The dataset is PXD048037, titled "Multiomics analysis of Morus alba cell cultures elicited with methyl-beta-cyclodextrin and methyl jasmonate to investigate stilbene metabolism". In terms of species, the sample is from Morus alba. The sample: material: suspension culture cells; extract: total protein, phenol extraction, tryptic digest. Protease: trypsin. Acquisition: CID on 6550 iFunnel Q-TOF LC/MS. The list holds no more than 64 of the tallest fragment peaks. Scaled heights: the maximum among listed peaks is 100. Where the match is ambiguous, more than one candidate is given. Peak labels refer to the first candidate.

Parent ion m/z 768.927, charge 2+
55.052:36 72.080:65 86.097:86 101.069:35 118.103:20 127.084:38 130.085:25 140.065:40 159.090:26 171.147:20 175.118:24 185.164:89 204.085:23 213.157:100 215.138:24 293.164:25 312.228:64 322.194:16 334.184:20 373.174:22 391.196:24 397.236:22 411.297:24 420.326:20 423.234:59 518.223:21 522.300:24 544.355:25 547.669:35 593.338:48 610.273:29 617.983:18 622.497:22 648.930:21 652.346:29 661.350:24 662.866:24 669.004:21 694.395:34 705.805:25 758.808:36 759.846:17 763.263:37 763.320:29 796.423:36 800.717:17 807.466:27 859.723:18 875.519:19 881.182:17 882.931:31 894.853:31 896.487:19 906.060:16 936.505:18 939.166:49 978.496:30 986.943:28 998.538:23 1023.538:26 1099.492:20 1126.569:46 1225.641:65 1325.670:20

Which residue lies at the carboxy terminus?
It is arginine (R).

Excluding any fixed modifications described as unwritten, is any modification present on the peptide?
The answer is no.

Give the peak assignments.
175.118 -> y1 +R | 423.234 -> y3 +TF | 522.300 -> y4 +V | 593.338 -> y5 +A | 694.395 -> y6 +T | 807.466 -> y7 +I | 936.505 -> y8 +E | 1023.538 -> y9 +S | 1126.569 -> y10 +C | 1225.641 -> y11 +V | 213.157 -> b2 +VL | 312.228 -> b3 +V | 411.297 -> b4 +V | 185.164 -> a2 | 72.080 -> immonium V | 86.097 -> immonium L/I

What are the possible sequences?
{"VLVVCSEITAVTFR": "confident"}

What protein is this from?
Stilbene synthase (STS2, A0A1W6GW47), residues 189 to 202; number of other genes with the same peptide: 11.